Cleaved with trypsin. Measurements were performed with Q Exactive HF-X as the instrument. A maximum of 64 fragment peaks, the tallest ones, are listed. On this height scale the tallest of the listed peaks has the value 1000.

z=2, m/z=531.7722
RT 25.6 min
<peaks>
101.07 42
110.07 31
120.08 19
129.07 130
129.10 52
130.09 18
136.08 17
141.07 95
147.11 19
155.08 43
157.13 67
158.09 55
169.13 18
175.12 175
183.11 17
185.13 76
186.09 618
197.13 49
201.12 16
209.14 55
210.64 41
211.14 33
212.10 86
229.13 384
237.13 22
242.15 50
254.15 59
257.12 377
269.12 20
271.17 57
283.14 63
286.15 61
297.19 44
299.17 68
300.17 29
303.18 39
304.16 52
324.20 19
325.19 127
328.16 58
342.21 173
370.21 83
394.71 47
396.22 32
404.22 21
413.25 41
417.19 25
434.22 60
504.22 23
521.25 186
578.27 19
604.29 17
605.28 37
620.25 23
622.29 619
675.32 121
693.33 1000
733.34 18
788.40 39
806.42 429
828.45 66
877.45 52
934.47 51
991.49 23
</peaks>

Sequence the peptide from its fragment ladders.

Given a precursor m/z of 531.7722 and a charge of 2+, the neutral mass equals 1061.530 Da.

Start at 19.018 (water plus a proton) and follow the y series from the C-terminus:
y1 175.12: +156.10 = R
y2 303.18: +128.06 = Q
y3 434.22: +131.04 = M
y4 521.25: +87.03 = S
y5 622.29: +101.04 = T
y6 693.33: +71.04 = A
y7 806.42: +113.09 = L/I
y8 877.45: +71.03 = A
y9 934.47: +57.02 = G
y10 991.49: +57.02 = G
From the final y ion to the whole peptide (MH+): 71.05 = A

b ladder (N-terminus first), start = proton (1.007):
b(n) 129.07: +128.06 = perhaps Q, or A + G (order unknown)
b(n) 186.09: +57.02 = G
b(n) 257.12: +71.03 = A
b(n) 370.21: +113.09 = L/I

So the match is AGGALATSMQR, and its mass works out to 1061.529 Da. The mass differences alone cannot distinguish L from I.

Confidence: 99%
Fragment annotation:
- 101.07: a2
- 129.07: b2
- 157.13: int. AL-CO
- 158.09: a3
- 175.12: y1
- 185.13: int. AL
- 186.09: b3
- 229.13: a4
- 242.15: int. GAL
- 257.12: b4
- 286.15: y2-NH3
- 299.17: int. GGAL
- 303.18: y2
- 342.21: a5
- 370.21: b5
- 394.71: y7-H2O^2
- 417.19: y3-NH3
- 434.22: y3
- 504.22: y4-NH3
- 521.25: y4
- 604.29: y5-H2O
- 622.29: y5
- 675.32: y6-H2O
- 693.33: y6
- 788.40: y7-H2O
- 806.42: y7
- 877.45: y8
- 934.47: y9
- 991.49: y10